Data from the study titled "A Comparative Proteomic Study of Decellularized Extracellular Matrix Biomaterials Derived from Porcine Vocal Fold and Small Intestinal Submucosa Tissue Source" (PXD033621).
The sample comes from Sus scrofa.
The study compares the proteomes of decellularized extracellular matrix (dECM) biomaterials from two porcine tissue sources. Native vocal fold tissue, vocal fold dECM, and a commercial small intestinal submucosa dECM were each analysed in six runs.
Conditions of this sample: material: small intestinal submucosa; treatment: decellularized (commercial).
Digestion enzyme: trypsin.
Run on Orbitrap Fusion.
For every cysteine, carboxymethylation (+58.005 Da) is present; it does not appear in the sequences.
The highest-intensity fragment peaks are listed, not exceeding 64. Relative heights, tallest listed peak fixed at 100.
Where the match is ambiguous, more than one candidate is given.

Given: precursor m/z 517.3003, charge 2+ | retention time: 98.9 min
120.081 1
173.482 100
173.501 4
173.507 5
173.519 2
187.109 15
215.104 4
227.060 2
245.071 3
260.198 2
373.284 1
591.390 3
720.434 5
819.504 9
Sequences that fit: {"DVVEAFLLK": "secure"}
Chemical formula: C49H80N10O14 | Intensity explained: 26% | Bonds covered: 5 of 8 | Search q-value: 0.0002
Fragment annotation: 120.08 (imm F) | 187.11 (a2) | 215.10 (b2) | 260.20 (y2) | 373.28 (y3) | 591.39 (y5) | 720.43 (y6) | 819.50 (y7)